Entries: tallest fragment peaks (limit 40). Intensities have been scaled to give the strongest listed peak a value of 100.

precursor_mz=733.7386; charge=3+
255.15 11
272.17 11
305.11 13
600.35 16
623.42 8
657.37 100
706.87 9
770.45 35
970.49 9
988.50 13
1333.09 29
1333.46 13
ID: EPYGVELSLLASAVLGGSAIPR
Certainty: 60%
Interpreted peaks:
  657.37 y7
  770.45 y8
  600.35 y6
  988.50 b9
  272.17 y2
  255.15 y2-NH3
  970.49 b9-H2O

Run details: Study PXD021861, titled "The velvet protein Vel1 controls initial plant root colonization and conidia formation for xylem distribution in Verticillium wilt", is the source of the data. The analysed material came from Verticillium dahliae JR2. The proteins were cleaved with trypsin. Note that the instrument was Q Exactive HF. The software merged each recognised isotope cluster into one peak at charge 1.